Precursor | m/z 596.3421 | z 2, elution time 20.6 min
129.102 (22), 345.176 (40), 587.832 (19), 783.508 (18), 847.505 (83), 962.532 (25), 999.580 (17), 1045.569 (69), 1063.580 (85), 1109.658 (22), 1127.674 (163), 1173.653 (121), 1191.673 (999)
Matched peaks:
m/z 1191.67: p+
m/z 1063.58: y9+
m/z 847.51: y7+
m/z 1045.57: b9+
m/z 345.18: b3+
m/z 962.53: y8+
m/z 129.10: y1-H2O+
m/z 587.83: p-NH3++
m/z 783.51: y7-CH4SO+
m/z 999.58: y9-CH4SO+
Best match: KTDPKM[Oxidation]LSKK (probable)
PTMs: oxidation on M6
Error: +0.3 ppm
Matched intensity: 82%
Taxon: Homo sapiens
Observed mass: 1190.670 Da

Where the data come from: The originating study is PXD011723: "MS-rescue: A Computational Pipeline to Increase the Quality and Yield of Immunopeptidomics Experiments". This one is from Homo sapiens. Sample details: strain: Jurkat; material: cells; health: T-cell acute lymphoblastic leukemia; treatment: lysis with sodium deoxycholate; dose: 0.25% (w/v); extract: HLA class I immunoprecipitation (W6/32); fraction: pooled even fractions. The peptides were analyzed without enzymatic digestion. The experiment used Orbitrap Fusion Lumos as its mass spectrometer.